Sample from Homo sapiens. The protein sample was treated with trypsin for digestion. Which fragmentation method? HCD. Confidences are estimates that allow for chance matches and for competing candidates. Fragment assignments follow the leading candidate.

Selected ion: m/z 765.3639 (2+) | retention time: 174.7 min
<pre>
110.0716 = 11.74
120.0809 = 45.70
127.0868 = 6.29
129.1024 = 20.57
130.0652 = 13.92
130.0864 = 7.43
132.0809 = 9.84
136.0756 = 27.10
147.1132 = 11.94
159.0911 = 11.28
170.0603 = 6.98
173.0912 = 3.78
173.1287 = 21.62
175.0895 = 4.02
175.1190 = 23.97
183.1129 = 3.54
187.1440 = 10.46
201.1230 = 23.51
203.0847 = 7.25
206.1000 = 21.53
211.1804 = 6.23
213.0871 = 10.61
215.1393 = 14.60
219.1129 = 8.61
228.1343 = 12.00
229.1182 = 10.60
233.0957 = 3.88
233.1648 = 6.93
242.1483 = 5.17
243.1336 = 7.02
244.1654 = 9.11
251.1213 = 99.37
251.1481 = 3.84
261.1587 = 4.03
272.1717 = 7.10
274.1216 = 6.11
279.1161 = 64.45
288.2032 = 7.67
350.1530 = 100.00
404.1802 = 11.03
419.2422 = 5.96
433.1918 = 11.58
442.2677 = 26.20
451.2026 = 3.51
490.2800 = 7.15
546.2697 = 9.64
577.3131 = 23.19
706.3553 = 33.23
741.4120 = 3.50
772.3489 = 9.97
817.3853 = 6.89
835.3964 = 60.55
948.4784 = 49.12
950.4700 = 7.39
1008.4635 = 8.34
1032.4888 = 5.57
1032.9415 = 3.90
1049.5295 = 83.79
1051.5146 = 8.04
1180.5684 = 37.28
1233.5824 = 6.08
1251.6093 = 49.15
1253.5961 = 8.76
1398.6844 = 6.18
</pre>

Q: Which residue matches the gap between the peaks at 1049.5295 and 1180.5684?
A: The distance between the peaks is 131.0389, which fits the residue mass of methionine (M), 131.0405.

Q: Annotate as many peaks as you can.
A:
175.12	y1+
288.20	y2+
419.24	y3+
490.28	y4+
577.31	y5+
706.36	y6+
835.40	y7+
948.48	y8+
1049.53	y9+
1180.57	y10+
1251.61	y11+
1398.68	y12+
279.12	b2+
350.15	b3+
817.39	y7-H2O+
251.12	a2+
175.09	int(AM-CO)
187.14	int(TL-CO)
203.08	int(AM)
215.14	int(TL)
219.11	int(FA)
233.10	int(MT)
243.13	int(LE)
451.20	int(FAMT)
120.08	Imm-F

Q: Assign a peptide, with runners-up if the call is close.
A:
1. MFAMTLEESAMLR 99%

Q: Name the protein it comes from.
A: Nck-associated protein 1-like (NCKAP1L, P55160), residues 551 to 563.

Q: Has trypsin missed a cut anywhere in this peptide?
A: Zero.